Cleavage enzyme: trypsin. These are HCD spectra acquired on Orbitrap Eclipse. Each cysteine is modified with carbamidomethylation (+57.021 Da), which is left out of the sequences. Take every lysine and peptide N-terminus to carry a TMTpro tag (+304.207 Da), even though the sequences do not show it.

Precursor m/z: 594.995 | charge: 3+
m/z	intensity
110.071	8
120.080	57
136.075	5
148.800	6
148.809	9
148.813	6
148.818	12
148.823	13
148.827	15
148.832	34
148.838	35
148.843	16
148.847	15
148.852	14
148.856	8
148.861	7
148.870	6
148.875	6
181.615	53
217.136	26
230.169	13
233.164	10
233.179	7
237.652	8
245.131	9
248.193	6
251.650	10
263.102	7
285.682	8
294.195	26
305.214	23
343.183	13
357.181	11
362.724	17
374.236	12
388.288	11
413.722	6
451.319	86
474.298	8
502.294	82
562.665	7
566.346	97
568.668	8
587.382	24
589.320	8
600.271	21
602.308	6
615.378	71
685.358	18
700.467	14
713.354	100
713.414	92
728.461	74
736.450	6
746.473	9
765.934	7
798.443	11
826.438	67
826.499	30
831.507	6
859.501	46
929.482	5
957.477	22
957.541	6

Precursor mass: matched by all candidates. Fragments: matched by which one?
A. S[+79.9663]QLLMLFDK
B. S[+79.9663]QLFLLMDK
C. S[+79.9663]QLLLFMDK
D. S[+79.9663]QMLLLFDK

Answer: A, S[+79.9663]QLLMLFDK.

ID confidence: 0.99
Peak annotations: 451.319 [y1 +K] | 566.346 [y2 +D] | 713.414 [y3 +F] | 826.499 [y4 +L] | 957.541 [y5 +M] | 600.271 [b2 +S[+79.9663]Q] | 713.354 [b3 +L] | 826.438 [b4 +L] | 957.477 [b5 +M] | 502.294 [b2-H3PO4] | 615.378 [b3-H3PO4] | 728.461 [b4-H3PO4] | 859.501 [b5-H3PO4] | 685.358 [a3] | 798.443 [a4] | 929.482 [a5] | 589.320 [p-NH3³⁺] | 217.136 [int(LM-CO)] | 245.131 [int(LM)] | 263.102 [int(FD)] | 120.080 [immonium F] | 305.214 [intact tag]